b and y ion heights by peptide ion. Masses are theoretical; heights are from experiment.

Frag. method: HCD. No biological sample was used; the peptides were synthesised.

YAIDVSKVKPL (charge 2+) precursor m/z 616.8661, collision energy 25
mz=132.102 int=10 "y(1)"; mz=229.155 int=1000 "y(2)"; mz=235.108 int=410 "b(2)"; mz=348.192 int=90 "b(3)";
mz=357.250 int=130 "y(3)"; mz=385.760 int=20 "y(7)(2+)"; mz=443.274 int=90 "y(8)(2+)"; mz=456.318 int=40 "y(4)";
mz=463.219 int=160 "b(4)"; mz=499.816 int=530 "y(9)(2+)"; mz=502.792 int=30 "b(9)(2+)"; mz=535.334 int=180 "y(10)(2+)";
mz=551.319 int=90 "b(10)(2+)"; mz=562.287 int=90 "b(5)"; mz=584.413 int=50 "y(5)"; mz=649.319 int=30 "b(6)";
mz=671.445 int=290 "y(6)"; mz=770.513 int=170 "y(7)"; mz=777.414 int=70 "b(7)"; mz=876.483 int=370 "b(8)";
mz=885.540 int=420 "y(8)"; mz=998.624 int=210 "y(9)"; mz=1004.578 int=510 "b(9)"; mz=1069.662 int=30 "y(10)"

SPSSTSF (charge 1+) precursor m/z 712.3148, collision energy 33
mz=166.086 int=140 "y(1)"; mz=185.092 int=1000 "b(2)"; mz=253.118 int=440 "y(2)"; mz=272.124 int=710 "b(3)";
mz=359.156 int=260 "b(4)"; mz=460.204 int=180 "b(5)"; mz=625.283 int=310 "y(6)"

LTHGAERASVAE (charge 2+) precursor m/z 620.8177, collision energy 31
mz=148.060 int=70 "y(1)"; mz=219.098 int=70 "y(2)"; mz=352.198 int=110 "b(3)"; mz=462.238 int=120 "b(9)(2+)";
mz=480.257 int=30 "b(5)"; mz=511.773 int=70 "b(10)(2+)"; mz=513.752 int=1000 "y(10)(2+)"; mz=547.291 int=110 "b(11)(2+)";
mz=564.276 int=220 "y(11)(2+)"; mz=632.336 int=30 "y(6)"; mz=761.379 int=50 "y(7)"; mz=832.416 int=80 "y(8)";
mz=889.437 int=540 "y(9)"; mz=923.469 int=40 "b(9)"; mz=1022.538 int=40 "b(10)"; mz=1026.496 int=90 "y(10)"

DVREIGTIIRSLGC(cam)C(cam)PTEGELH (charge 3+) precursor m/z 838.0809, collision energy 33
mz=156.077 int=1000 "y(1)"; mz=215.103 int=10 "b(2)"; mz=269.161 int=210 "y(2)"; mz=371.204 int=20 "b(3)";
mz=398.203 int=10 "y(3)"; mz=455.225 int=60 "y(4)"; mz=500.246 int=10 "b(4)"; mz=577.338 int=20 "b(10)(2+)";
mz=584.267 int=10 "y(5)"; mz=677.396 int=20 "b(12)(2+)"; mz=705.907 int=20 "b(13)(2+)"; mz=771.400 int=10 "b(7)";
mz=782.368 int=20 "y(7)"; mz=785.922 int=30 "b(14)(2+)"; mz=865.937 int=70 "b(15)(2+)"; mz=884.484 int=10 "b(8)";
mz=964.988 int=20 "b(17)(2+)"; mz=1029.509 int=50 "b(18)(2+)"; mz=1058.020 int=40 "b(19)(2+)"; mz=1122.541 int=240 "b(20)(2+)";
mz=1179.083 int=70 "b(21)(2+)"

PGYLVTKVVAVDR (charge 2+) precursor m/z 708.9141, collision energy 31
mz=155.081 int=280 "b(2)"; mz=175.119 int=350 "y(1)"; mz=290.146 int=130 "y(2)"; mz=318.145 int=970 "b(3)";
mz=389.214 int=50 "y(3)"; mz=431.229 int=680 "b(4)"; mz=444.269 int=30 "y(8)(2+)"; mz=460.251 int=140 "y(4)";
mz=493.803 int=60 "y(9)(2+)"; mz=530.297 int=290 "b(5)"; mz=550.345 int=140 "y(10)(2+)"; mz=559.320 int=250 "y(5)";
mz=631.345 int=70 "b(6)"; mz=631.877 int=160 "y(11)(2+)"; mz=658.388 int=450 "y(6)"; mz=660.388 int=210 "y(12)(2+)";
mz=759.440 int=80 "b(7)"; mz=786.483 int=330 "y(7)"; mz=858.508 int=60 "b(8)"; mz=887.531 int=1000 "y(8)";
mz=957.577 int=40 "b(9)"; mz=986.599 int=540 "y(9)"; mz=1028.614 int=20 "b(10)"; mz=1099.683 int=170 "y(10)";
mz=1127.682 int=10 "b(11)"; mz=1242.709 int=40 "b(12)"; mz=1262.747 int=30 "y(11)"; mz=1319.768 int=40 "y(12)"

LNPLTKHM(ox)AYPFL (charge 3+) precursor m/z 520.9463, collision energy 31
mz=132.102 int=1000 "y(1)"; mz=228.134 int=860 "b(2)"; mz=279.170 int=180 "y(2)"; mz=325.187 int=70 "b(3)";
mz=376.223 int=400 "y(3)"; mz=511.776 int=90 "b(9)(2+)"; mz=539.286 int=80 "y(4)"; mz=562.284 int=30 "y(9)(2+)";
mz=593.308 int=360 "b(10)(2+)"; mz=641.834 int=120 "b(11)(2+)"; mz=667.352 int=220 "y(11)(2+)"; mz=715.368 int=120 "b(12)(2+)";
mz=724.374 int=40 "y(12)(2+)"

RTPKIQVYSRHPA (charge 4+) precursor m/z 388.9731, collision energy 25
mz=187.108 int=700 "y(2)"; mz=242.156 int=70 "b(4)(2+)"; mz=258.156 int=140 "b(2)"; mz=298.698 int=90 "b(5)(2+)";
mz=324.167 int=10 "y(3)"; mz=355.209 int=60 "b(3)"; mz=357.530 int=70 "y(9)(3+)"; mz=362.727 int=20 "b(6)(2+)";
mz=365.685 int=30 "y(6)(2+)"; mz=410.575 int=200 "b(10)(3+)"; mz=412.261 int=50 "b(7)(2+)"; mz=415.219 int=100 "y(7)(2+)";
mz=432.579 int=30 "y(11)(3+)"; mz=456.262 int=1000 "b(11)(3+)"; mz=479.249 int=220 "y(8)(2+)"; mz=480.268 int=20 "y(4)";
mz=483.304 int=280 "b(4)"; mz=493.793 int=90 "b(8)(2+)"; mz=535.791 int=160 "y(9)(2+)"; mz=567.300 int=60 "y(5)";
mz=596.388 int=20 "b(5)"; mz=599.838 int=20 "y(10)(2+)"; mz=615.359 int=350 "b(10)(2+)"; mz=648.365 int=10 "y(11)(2+)";
mz=683.889 int=10 "b(11)(2+)"; mz=730.363 int=60 "y(6)"; mz=829.432 int=30 "y(7)"

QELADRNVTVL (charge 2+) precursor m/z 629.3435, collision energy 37
mz=132.102 int=310 "y(1)"; mz=231.170 int=300 "y(2)"; mz=258.108 int=440 "b(2)"; mz=371.193 int=160 "b(3)";
mz=414.204 int=80 "b(7)(2+)"; mz=563.796 int=70 "b(10)(2+)"; mz=701.430 int=160 "y(6)"; mz=713.358 int=90 "b(6)";
mz=816.457 int=200 "y(7)"; mz=827.401 int=160 "b(7)"; mz=887.495 int=660 "y(8)"; mz=926.469 int=180 "b(8)";
mz=1000.579 int=1000 "y(9)"; mz=1027.517 int=310 "b(9)"; mz=1126.585 int=60 "b(10)"; mz=1129.621 int=140 "y(10)"

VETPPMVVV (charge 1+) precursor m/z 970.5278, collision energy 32
mz=229.118 int=40 "b(2)"; mz=544.316 int=80 "y(5)"; mz=641.369 int=1000 "y(6)"; mz=655.312 int=50 "b(6)";
mz=742.417 int=50 "y(7)"; mz=754.380 int=150 "b(7)"; mz=853.449 int=60 "b(8)"

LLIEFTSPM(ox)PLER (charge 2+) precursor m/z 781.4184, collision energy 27
mz=175.119 int=80 "y(1)"; mz=227.175 int=1000 "b(2)"; mz=304.162 int=50 "y(2)"; mz=340.259 int=250 "b(3)";
mz=379.697 int=50 "y(6)(2+)"; mz=423.213 int=30 "y(7)(2+)"; mz=469.302 int=240 "b(4)"; mz=514.298 int=240 "y(4)";
mz=547.271 int=80 "y(9)(2+)"; mz=611.792 int=20 "y(10)(2+)"; mz=616.370 int=100 "b(5)"; mz=661.334 int=40 "y(5)";
mz=668.334 int=90 "y(11)(2+)"; mz=717.418 int=50 "b(6)"; mz=724.876 int=20 "y(12)(2+)"; mz=758.387 int=890 "y(6)";
mz=804.450 int=30 "b(7)"; mz=845.419 int=700 "y(7)"; mz=946.466 int=920 "y(8)"; mz=1048.538 int=20 "b(9)";
mz=1093.535 int=810 "y(9)"; mz=1222.577 int=680 "y(10)"; mz=1335.661 int=250 "y(11)"; mz=1387.718 int=20 "b(12)"

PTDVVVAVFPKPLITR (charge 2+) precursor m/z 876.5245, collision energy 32
mz=175.119 int=60 "y(1)"; mz=199.108 int=80 "b(2)"; mz=276.167 int=30 "y(2)"; mz=314.135 int=730 "b(3)";
mz=389.251 int=30 "y(3)"; mz=413.203 int=1000 "b(4)"; mz=512.271 int=740 "b(5)"; mz=571.358 int=40 "y(10)(2+)";
mz=599.388 int=120 "y(5)"; mz=611.340 int=270 "b(6)"; mz=620.892 int=50 "y(11)(2+)"; mz=670.427 int=40 "y(12)(2+)";
mz=682.377 int=360 "b(7)"; mz=719.961 int=30 "y(13)(2+)"; mz=727.482 int=20 "y(6)"; mz=777.474 int=30 "y(14)(2+)";
mz=781.445 int=120 "b(8)"; mz=824.535 int=690 "y(7)"; mz=827.998 int=30 "y(15)(2+)"; mz=928.514 int=50 "b(9)";
mz=971.604 int=610 "y(8)"; mz=1025.567 int=10 "b(10)"; mz=1070.672 int=370 "y(9)"; mz=1141.709 int=550 "y(10)";
mz=1240.778 int=480 "y(11)"; mz=1339.846 int=190 "y(12)"; mz=1438.914 int=20 "y(13)"; mz=1553.941 int=20 "y(14)"